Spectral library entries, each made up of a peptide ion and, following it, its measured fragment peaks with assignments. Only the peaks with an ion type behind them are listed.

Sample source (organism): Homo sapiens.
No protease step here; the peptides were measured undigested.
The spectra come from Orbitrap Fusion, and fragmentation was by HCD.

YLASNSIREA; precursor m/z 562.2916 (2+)
86.097	234 <imm. L/I>
87.056	35 <imm. N>
136.076	695 <imm. Y>
173.129	254 <int(SI-CO)>
201.125	86 <int(SI)>
202.083	25 <int(SN)>
249.161	504 <a2+>
277.157	283 <b2+>
348.194	78 <b3+>
358.175	31 <y3-NH3+>
375.200	48 <y3+>
488.286	37 <y4+>
517.772	31 <b9++>
553.291	62 <precursor-H2O++>
575.320	92 <y5+>
689.363	88 <y6+>
731.370	25 <b7-H2O+>
758.388	35 <y7-H2O+>
776.395	384 <y7+>
829.423	53 <y8-H2O+>
830.412	42 <y8-NH3+>
847.433	999 <y8+>
905.490	23 <b8+>
960.519	101 <y9+>
Probability: 99%